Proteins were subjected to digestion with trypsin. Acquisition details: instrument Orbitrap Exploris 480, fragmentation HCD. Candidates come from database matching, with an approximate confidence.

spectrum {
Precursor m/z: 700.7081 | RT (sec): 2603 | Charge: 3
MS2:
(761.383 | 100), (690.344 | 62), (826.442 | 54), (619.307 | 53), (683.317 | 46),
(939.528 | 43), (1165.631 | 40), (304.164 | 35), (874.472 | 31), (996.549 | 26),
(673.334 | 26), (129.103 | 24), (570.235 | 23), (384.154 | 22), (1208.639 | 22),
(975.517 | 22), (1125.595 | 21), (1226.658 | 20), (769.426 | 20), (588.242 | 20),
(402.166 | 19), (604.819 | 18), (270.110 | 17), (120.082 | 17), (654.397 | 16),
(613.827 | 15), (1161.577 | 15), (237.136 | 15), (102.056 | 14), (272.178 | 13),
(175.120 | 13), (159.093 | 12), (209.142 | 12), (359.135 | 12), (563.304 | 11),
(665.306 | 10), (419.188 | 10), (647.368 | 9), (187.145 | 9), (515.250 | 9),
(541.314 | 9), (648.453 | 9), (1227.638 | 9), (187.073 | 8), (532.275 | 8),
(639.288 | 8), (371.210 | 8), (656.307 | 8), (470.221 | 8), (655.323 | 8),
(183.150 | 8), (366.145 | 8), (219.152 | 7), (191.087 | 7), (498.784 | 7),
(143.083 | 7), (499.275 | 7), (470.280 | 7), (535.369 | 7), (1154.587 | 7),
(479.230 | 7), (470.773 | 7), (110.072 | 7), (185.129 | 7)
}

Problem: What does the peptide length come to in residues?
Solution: 20 amino acid residues.

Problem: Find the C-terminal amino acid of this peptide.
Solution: Arginine, i.e. R.

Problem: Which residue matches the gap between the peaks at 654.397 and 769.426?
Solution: gap=115.029; residue=aspartate (D); residue mass=115.027

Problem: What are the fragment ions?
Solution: 175.12 y1, 304.16 y2, 419.19 y3, 532.28 y4, 619.31 y5, 690.34 y6, 761.38 y7, 874.47 y8, 975.52 y9, 1161.58 y11, 470.28 b4, 541.31 b5, 654.40 b6, 769.43 b7, 826.44 b8, 939.53 b9, 996.55 b10, 498.78 b10++, 1125.60 b11, 563.30 b11++, 1226.66 b12, 613.83 b12++, 402.17 y3-NH3, 515.25 y4-NH3, 1208.64 b12-H2O, 604.82 b12-H2O++, 143.08 int(AA), 185.13 int(LA), 187.07 int(GE), 102.06 E immonium

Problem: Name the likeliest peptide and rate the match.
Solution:
1) RLAEALDGLGETLAASLDER	99%

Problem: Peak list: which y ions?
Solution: y1, y2, y3, y4, y5, y6, y7, y8, y9 and y11.

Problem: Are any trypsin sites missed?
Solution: 1 left uncut: after R1.